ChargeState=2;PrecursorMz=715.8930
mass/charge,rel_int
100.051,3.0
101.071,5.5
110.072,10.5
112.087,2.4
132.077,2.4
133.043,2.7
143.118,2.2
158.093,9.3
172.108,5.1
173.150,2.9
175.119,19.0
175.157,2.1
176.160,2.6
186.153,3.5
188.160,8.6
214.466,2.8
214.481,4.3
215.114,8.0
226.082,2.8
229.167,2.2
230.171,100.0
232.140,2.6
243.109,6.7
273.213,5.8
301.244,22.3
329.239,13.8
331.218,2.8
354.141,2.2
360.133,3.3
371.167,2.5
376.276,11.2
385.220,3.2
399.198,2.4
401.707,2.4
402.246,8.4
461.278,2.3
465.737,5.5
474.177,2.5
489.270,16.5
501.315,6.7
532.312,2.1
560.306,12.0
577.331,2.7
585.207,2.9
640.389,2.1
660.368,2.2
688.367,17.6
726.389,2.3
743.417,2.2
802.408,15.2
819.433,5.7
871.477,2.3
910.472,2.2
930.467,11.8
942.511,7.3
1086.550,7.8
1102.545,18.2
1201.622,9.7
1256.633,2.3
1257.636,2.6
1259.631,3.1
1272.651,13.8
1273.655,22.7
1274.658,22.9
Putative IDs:
- [TMT6plex]-VC[Carbamidomethyl]AQNQVGIGR, probability 0.99
PTMs: a TMT 6/10/11-plex tag on the N-terminus and carbamidomethylation on C2; Monoisotopic mass: 1429.7663 Da; Explained intensity: 66%; Bonds covered: 10 of 10; Species: Mus musculus
Identified fragments:
ion	m/z
cleaved tag	230.171
a1	301.244
y1	175.119
y10	1102.545
b4	688.367
b2	489.270
b5	802.408
b1	329.239
b3	560.306
b6	930.467
y1-NH3	158.093
y4	402.246
y2-NH3	215.114
b8	1086.550
y9	942.511
int QN	243.109
y5	501.315
Imm-Q	101.071
int C[Carbamidomethyl]AQ	360.133
y4-NH3	385.220
Imm-C(cam)	133.043
y2	232.140
int C[Carbamidomethyl]AQN	474.177
int QNQ	371.167
int NQVG	399.198
Imm-R-NH3	112.087
y8	871.477
a2	461.278
y7-NH3	726.389
a4	660.368
y7	743.417
a3	532.312

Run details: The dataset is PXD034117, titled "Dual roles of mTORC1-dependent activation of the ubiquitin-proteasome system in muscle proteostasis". The analysed material came from Mus musculus. Conditions of this sample: material: skeletal muscle. Peptides were produced with trypsin as the protease. MS instrument: Q Exactive HF.